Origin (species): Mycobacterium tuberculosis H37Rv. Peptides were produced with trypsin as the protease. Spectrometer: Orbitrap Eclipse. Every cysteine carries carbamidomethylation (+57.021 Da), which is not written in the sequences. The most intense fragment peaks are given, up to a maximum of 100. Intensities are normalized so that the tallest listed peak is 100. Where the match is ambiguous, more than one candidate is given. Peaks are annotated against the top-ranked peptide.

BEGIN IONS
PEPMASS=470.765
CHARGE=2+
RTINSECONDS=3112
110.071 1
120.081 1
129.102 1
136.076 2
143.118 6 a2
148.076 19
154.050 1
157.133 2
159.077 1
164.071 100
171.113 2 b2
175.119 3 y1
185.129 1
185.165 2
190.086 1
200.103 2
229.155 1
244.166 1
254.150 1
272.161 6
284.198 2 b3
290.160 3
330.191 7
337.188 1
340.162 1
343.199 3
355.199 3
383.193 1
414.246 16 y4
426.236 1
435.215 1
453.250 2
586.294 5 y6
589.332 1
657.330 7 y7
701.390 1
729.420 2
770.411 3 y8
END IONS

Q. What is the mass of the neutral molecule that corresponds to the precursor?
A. Neutral mass: 939.515 Da; formula: (m/z − 1.00728) × 2.

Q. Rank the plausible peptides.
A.
- GLLAGDPAAR - very strong